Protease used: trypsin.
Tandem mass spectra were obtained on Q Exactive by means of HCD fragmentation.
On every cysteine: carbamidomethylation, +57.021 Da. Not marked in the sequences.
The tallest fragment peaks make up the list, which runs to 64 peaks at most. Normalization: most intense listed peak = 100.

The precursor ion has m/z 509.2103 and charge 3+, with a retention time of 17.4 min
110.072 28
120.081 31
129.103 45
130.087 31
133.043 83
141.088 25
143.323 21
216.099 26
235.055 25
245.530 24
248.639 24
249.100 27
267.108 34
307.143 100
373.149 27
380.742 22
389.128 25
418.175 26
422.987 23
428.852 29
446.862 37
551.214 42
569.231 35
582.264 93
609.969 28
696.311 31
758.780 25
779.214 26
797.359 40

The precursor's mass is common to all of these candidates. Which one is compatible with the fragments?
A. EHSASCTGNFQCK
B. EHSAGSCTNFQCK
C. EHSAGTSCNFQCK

Answer: B

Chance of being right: 99%
Matched peaks: 110.072 -> H immonium; 120.081 -> F immonium; 129.103 -> y1-H2O; 130.087 -> y1-NH3; 133.043 -> C(cam) immonium; 216.099 -> TN internal; 249.100 -> b2-H2O; 267.108 -> b2; 307.143 -> y2; 418.175 -> y3-NH3; 569.231 -> b6; 582.264 -> y4; 696.311 -> y5; 797.359 -> y6